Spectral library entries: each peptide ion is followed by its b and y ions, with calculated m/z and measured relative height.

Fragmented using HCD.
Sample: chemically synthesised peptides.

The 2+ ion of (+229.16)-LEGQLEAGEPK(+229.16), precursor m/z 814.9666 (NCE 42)
343.254	370	b_1
376.276	190	y_1
472.297	310	b_2
473.328	999	y_2
529.318	170	b_3
602.371	20	y_3
657.377	430	b_4
659.393	90	y_4
730.430	100	y_5
770.461	140	b_5
859.472	40	y_6
899.504	180	b_6
970.541	70	b_7
972.556	30	y_7
1027.562	70	b_8
1156.605	50	b_9
1157.636	30	y_9

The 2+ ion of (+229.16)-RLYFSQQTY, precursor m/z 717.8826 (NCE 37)
182.081	559	y_1
283.129	330	y_2
386.271	260	b_1
405.247	130	b_4^2+
411.187	20	y_3
448.763	270	b_5^2+
499.355	60	b_2
512.792	859	b_6^2+
576.822	999	b_7^2+
627.346	190	b_8^2+
662.419	190	b_3
809.487	190	b_4
896.519	390	b_5
1024.578	659	b_6
1152.636	180	b_7
1253.684	20	b_8

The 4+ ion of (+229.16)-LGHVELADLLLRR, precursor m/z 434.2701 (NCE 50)
175.119	500	y_1
222.656	10	y_3^2+
269.171	140	b_3^2+
279.198	30	y_4^2+
318.705	30	b_4^2+
331.220	10	y_2
335.740	100	y_5^2+
343.254	539	b_1
383.226	50	b_5^2+
400.276	999	b_2
444.304	20	y_3
537.335	300	b_3
557.388	20	y_4
636.403	20	b_4

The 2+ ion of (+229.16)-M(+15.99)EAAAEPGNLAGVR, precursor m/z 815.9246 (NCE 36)
175.119	200	y_1
331.209	40	y_3
377.206	50	b_1
402.246	50	y_4
506.248	50	b_2
515.330	40	y_5
577.285	50	b_3
629.373	20	y_6
648.322	50	b_4
686.394	20	y_7
719.360	70	b_5
783.447	999	y_8
848.402	160	b_6
912.490	90	y_9
983.527	150	y_10
1054.564	180	y_11
1116.519	20	b_9
1125.601	200	y_12
1254.644	180	y_13

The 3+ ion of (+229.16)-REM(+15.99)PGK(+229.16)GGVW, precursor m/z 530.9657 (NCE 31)
193.639	166	b_1^2+
205.097	999	y_1
258.161	583	b_2^2+
304.166	166	y_2
331.678	250	b_3^2+
465.274	333	y_7^2+
644.366	333	b_8^2+
693.900	500	b_9^2+
775.466	166	y_5
832.488	166	y_6
929.541	749	y_7
1076.576	83	y_8

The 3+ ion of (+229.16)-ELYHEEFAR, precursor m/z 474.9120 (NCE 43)
175.119	330	y_1
246.156	70	y_2
359.213	999	b_1
386.713	70	b_4^2+
393.224	180	y_3
394.688	50	y_6^2+
451.234	40	b_5^2+
472.297	889	b_2
515.756	30	b_6^2+
522.267	220	y_4
635.360	470	b_3
651.310	320	y_5
788.369	60	y_6
951.432	20	y_7

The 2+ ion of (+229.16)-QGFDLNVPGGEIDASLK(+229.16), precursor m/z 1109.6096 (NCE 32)
358.229	190	b_1
376.276	330	y_1
415.250	90	b_2
489.360	140	y_2
562.319	110	b_3
576.392	180	y_3
608.343	10	y_10^2+
647.429	490	y_4
677.346	679	b_4
762.456	150	y_5
790.430	180	b_5
875.540	90	y_6
904.473	919	b_6
1003.541	639	b_7
1061.604	80	y_8
1100.594	110	b_8
1118.625	70	y_9
1157.615	20	b_9
1215.678	999	y_10
1314.747	90	y_11
1343.679	50	b_11
1428.790	60	y_12
1456.763	10	b_12
1541.874	90	y_13
1571.790	80	b_13
1642.827	20	b_14
1656.901	30	y_14
1729.859	10	b_15
1842.943	10	b_16
1860.990	30	y_16

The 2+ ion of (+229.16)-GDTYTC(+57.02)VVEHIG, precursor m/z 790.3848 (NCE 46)
189.123	30	y_2
287.192	80	b_1
326.182	90	y_3
327.184	10	y_6^2+
402.219	699	b_2
503.266	999	b_3
666.330	839	b_4
767.377	579	b_5
927.408	779	b_6
1026.476	240	b_7
1125.545	70	b_8
1254.587	20	b_9

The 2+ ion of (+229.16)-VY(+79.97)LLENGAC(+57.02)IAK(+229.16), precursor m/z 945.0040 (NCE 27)
329.239	380	b_1
376.276	999	y_1
447.313	340	y_2
560.397	100	y_3
572.268	190	b_2
685.352	220	b_3
720.428	160	y_4
791.465	90	y_5
798.436	350	b_4
848.486	629	y_6
927.479	390	b_5
962.529	250	y_7
1041.522	150	b_6
1091.572	140	y_8
1169.581	100	b_8
1204.656	160	y_9
1442.695	110	b_10
1513.732	180	b_11
1560.769	90	y_11